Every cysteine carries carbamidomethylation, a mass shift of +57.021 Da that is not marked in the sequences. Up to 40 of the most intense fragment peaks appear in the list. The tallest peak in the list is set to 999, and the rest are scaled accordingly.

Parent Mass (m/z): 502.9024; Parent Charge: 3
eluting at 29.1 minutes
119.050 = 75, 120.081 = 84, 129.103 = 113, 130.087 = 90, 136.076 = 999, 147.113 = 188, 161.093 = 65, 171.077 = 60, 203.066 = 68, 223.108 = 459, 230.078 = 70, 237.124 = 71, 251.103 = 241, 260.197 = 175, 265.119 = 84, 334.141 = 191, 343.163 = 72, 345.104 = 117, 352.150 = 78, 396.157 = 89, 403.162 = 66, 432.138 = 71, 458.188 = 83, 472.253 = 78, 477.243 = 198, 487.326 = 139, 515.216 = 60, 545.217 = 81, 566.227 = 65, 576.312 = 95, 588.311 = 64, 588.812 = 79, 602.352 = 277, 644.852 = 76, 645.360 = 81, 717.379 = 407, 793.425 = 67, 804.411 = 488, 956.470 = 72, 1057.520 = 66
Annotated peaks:
m/z 147.113: y1
m/z 260.197: y2
m/z 487.326: y4
m/z 602.352: y5
m/z 717.379: y6
m/z 804.411: y7
m/z 251.103: b2
m/z 515.216: b4
m/z 129.103: y1-H2O
m/z 130.087: y1-NH3
m/z 396.157: b3-H2O
m/z 223.108: a2
m/z 203.066: int(SD)
m/z 230.078: int(DN)
m/z 237.124: int(YT-CO)
m/z 265.119: int(YT)
m/z 334.141: int(SYT-H2O)
m/z 343.163: int(DNL)
m/z 345.104: int(DDN)
m/z 352.150: int(SYT)
m/z 432.138: int(SDDN)
m/z 458.188: int(DDNL)
m/z 136.076: Y immonium
Plausible peptides:
  YSYTSTSDDNLLK - 99%
PTMs: none; Formula: C65H99N15O26; Error: -2.1 ppm; Species: Homo sapiens; Precursor neutral mass: 1505.685 Da

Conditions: Source organism: Homo sapiens. Protease: trypsin. Spectra were acquired by HCD fragmentation.